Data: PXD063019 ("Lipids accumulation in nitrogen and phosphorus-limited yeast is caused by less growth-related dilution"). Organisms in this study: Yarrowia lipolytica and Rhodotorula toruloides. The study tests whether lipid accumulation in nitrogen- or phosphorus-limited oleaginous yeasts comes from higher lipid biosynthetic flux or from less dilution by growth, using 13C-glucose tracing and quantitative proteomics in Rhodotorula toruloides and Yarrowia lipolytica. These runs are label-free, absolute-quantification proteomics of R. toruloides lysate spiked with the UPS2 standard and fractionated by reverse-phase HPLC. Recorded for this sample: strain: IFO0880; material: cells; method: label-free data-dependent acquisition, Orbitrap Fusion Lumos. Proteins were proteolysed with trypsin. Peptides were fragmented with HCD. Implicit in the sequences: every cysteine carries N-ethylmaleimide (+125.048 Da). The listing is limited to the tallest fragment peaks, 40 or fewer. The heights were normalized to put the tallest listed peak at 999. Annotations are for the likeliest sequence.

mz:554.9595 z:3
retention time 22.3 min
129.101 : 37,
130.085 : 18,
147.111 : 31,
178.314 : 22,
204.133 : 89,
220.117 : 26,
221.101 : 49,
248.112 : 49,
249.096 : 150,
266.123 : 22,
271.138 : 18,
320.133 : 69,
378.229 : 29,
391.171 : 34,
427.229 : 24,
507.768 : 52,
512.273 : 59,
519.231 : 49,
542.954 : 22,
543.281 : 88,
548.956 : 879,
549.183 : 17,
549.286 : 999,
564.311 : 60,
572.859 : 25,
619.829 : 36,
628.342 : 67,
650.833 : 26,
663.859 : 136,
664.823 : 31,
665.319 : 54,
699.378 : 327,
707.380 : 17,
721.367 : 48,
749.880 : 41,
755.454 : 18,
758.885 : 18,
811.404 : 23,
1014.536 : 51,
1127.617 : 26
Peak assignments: 147.11 is y1, 204.13 is y2, 755.45 is y7, 378.23 is y7²⁺, 1014.54 is y10, 507.77 is y10²⁺, 1127.62 is y11, 564.31 is y11²⁺, 628.34 is y12²⁺, 663.86 is y13²⁺, 699.38 is y14²⁺, 512.27 is y15³⁺, 266.12 is b2, 758.89 is b15²⁺, 129.10 is y1-H2O, 130.09 is y1-NH3, 427.23 is y8-NH3²⁺, 619.83 is y12-NH3²⁺, 248.11 is b2-H2O, 249.10 is b2-NH3, 320.13 is b3-NH3, 391.17 is b4-NH3, 519.23 is b5-NH3, 664.82 is b13-H2O²⁺, 665.32 is b13-NH3²⁺, 721.37 is b14-H2O²⁺, 749.88 is b15-H2O²⁺, 548.96 is p-H2O³⁺, 549.29 is p-NH3³⁺, 271.14 is AAQ internal
What it could be: {"QHAAQIGSDRPNALGK": "99%"}
Modified residues: none
Molecular formula: C69H115N25O23
Theoretical neutral mass: 1661.8598 Da
Precursor mass error: -1.9 ppm
Share of listed intensity explained: 92%
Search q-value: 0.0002